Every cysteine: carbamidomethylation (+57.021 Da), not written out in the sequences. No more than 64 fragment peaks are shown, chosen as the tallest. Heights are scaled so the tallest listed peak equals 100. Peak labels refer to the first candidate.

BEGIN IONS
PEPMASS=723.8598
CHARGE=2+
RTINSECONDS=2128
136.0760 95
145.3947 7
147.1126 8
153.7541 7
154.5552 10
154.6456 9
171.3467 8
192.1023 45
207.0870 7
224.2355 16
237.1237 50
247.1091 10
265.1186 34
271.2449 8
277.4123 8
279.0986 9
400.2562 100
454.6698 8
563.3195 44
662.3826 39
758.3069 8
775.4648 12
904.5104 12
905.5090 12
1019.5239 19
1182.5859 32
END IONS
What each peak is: 147.1126: y1, 400.2562: y4, 563.3195: y5, 662.3826: y6, 775.4648: y7, 904.5104: y8, 1019.5239: y9, 1182.5859: y10, 265.1186: b2, 247.1091: b2-18, 237.1237: a2, 279.0986: internal YD, 136.0760: immonium Y, 905.5090: y8 13C
Putative IDs:
- YTYDELVYPGVK (very strong, 99%)
Modified residues: none
Molecular formula: C69H99N13O21
Calculated monoisotopic mass: 1445.7078 Da
Mass error: -1.9 ppm
Bond coverage: 8 of 11
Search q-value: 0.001
Organism: Periplaneta americana
Neutral mass: 1445.705 Da
Order not fixed by the main ion series: Y1-T2, P9-V11

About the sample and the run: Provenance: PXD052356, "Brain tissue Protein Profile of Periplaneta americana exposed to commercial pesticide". Source organism: Periplaneta americana. Conditions of this sample: material: brain tissue; treatment: commercial pesticide (Laxman Rekha). The digestion used trypsin. Instrument: Q Exactive (fragmentation by HCD).